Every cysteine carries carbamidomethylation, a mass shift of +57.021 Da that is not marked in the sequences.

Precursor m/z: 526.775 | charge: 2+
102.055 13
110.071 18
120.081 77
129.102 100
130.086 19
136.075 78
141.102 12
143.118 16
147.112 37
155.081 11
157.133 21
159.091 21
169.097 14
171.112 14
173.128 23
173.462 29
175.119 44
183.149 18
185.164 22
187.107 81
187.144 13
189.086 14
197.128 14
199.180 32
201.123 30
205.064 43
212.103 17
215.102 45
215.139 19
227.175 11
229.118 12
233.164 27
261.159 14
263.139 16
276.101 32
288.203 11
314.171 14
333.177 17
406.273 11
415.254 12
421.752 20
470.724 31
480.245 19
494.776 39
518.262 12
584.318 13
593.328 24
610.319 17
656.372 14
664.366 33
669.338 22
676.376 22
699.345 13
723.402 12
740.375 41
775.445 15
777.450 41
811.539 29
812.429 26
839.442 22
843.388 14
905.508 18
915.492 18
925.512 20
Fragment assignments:
y1: 147.112
y3: 333.177
y4: 480.245
y5: 593.328
y6: 664.366
y7: 777.450
y9: 905.508
b2: 205.064
b3: 276.101
y1-H2O: 129.102
y1-NH3: 130.086
b3-CH4SO: 212.103
b7-CH4SO: 656.372
precursor-CH4SO++: 494.776
precursor-NH3++: 518.262
imm. E: 102.055
imm. F: 120.081
Top candidate: M[Oxidation]GALALFGEK
P(correct): 99%
Monoisotopic mass: 1051.5372 Da
Matched intensity: 34%
Bond coverage: 8 of 9
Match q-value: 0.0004
Precursor neutral mass: 1051.535 Da

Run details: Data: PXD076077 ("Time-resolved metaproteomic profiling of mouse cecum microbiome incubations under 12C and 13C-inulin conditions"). Mouse cecal microbial communities were incubated anaerobically in diluted medium with inulin, either unlabeled or uniformly 13C-labeled, to trace substrate assimilation into proteins by proteomic stable isotope probing. Samples were taken over a 24-hour time course (0–24 h) with biological replicates and analysed by label-free metaproteomics. Enzyme used for proteolysis: trypsin. How were the spectra acquired? On Orbitrap Fusion, using HCD.